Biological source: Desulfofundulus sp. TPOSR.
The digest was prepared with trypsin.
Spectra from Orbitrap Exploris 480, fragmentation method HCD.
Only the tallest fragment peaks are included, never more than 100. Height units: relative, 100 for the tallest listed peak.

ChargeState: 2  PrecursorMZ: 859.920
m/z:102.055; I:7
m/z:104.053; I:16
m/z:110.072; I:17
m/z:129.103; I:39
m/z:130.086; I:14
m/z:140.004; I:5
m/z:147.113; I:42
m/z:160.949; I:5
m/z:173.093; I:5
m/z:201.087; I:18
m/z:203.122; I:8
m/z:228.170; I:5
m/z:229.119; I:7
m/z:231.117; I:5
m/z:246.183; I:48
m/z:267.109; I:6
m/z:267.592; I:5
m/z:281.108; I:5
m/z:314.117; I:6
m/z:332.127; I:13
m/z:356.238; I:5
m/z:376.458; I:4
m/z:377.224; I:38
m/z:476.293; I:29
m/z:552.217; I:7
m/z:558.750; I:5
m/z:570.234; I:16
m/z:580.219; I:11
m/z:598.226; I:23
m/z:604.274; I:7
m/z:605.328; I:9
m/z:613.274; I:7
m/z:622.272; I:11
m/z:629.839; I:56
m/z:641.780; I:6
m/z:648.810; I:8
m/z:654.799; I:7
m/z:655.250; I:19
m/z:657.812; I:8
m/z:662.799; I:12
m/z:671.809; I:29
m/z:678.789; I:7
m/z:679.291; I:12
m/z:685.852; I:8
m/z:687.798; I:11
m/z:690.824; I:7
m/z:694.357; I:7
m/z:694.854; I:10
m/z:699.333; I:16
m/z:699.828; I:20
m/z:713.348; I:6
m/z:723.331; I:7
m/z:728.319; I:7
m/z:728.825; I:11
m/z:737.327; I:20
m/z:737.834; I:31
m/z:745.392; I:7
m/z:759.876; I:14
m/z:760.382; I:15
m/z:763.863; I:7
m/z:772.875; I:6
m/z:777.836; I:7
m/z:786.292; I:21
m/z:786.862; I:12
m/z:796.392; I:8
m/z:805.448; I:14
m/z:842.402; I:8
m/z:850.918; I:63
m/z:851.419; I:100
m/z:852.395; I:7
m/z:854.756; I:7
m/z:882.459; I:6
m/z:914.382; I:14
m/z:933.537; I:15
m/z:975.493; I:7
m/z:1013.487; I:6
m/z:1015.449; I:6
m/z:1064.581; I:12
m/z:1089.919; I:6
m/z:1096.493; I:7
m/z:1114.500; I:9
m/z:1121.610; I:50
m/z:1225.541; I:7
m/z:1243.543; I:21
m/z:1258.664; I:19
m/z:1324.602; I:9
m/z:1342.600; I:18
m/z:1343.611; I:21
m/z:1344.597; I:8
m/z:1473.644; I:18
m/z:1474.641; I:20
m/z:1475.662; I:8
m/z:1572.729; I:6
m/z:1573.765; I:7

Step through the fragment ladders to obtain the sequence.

Precursor: m/z 859.920; charge: 2+; neutral mass: 1717.825 Da.

In the y series, reading runs from the C-terminus and begins at water plus a proton (19.018):
y1 147.113: +128.095 = K
y2 246.183: +99.070 = V
y3 377.224: +131.041 = M
y4 476.293: +99.069 = V
y5 605.328: +129.035 = E
y7 805.448: +200.120 = a gap, perhaps L/I + S, or T + V
y8 933.537: +128.089 = K
y9 1064.581: +131.044 = M
y10 1121.610: +57.029 = G
y11 1258.664: +137.054 = H
Between the last y ion and the whole peptide (MH+): 460.17 = residues left unassigned

b series from the N-terminal end, starting value H+ (1.007):
b2 201.087: +200.080 = a gap, perhaps A + E, or C + P
b3 332.127: +131.040 = M
b5 598.226: +266.099 = a gap, perhaps E + H
b6 655.250: +57.024 = G
b7 786.292: +131.042 = M
b8 914.382: +128.090 = K
b9 1015.449: +101.067 = T
b10 1114.500: +99.051 = V
b11 1243.543: +129.043 = E
b12 1342.600: +99.057 = V
b13 1473.644: +131.044 = M
b14 1572.729: +99.085 = V
Taking water and the last b ion from MH+ leaves 128.09 = K

The complement of y 1258.664 lies 129.05 from b 332.127: E

So far the sequence reads [200.080]MEHGMKTVEVMVK, with masses in place of the unread parts.

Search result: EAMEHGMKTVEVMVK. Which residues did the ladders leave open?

The gap of 200.080 is EA, calculated 200.080.
Total: 1717.820 Da calculated, 1717.825 Da from the precursor.

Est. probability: 0.99
Peak identities: 147.113 y1, 246.183 y2, 377.224 y3, 476.293 y4, 605.328 y5, 805.448 y7, 933.537 y8, 1064.581 y9, 1121.610 y10, 1258.664 y11, 629.839 y11(2+), 694.357 y12(2+), 759.876 y13(2+), 201.087 b2, 332.127 b3, 598.226 b5, 655.250 b6, 786.292 b7, 914.382 b8, 1015.449 b9, 1114.500 b10, 1243.543 b11, 622.272 b11(2+), 1342.600 b12, 671.809 b12(2+), 1473.644 b13, 737.327 b13(2+), 1572.729 b14, 786.862 b14(2+), 129.103 y1-H2O, 130.086 y1-NH3, 228.170 y2-H2O, 685.852 y12-NH3(2+), 314.117 b3-H2O, 580.219 b5-H2O, 1096.493 b10-H2O, 1225.541 b11-H2O, 613.274 b11-H2O(2+), 1324.602 b12-H2O, 662.799 b12-H2O(2+), 728.319 b13-H2O(2+), 728.825 b13-NH3(2+), 102.055 a1, 173.093 a2, 570.234 a5, 850.918 parent-H2O(2+), 851.419 parent-NH3(2+), 203.122 internal VM-CO, 229.119 internal VE, 231.117 internal VM, 267.109 internal EH, 104.053 imm M, 110.072 imm H, 694.854 y12(2+)+i, 737.834 b13(2+)+i, 760.382 y13(2+)+i, 1343.611 b12+i, 1474.641 b13+i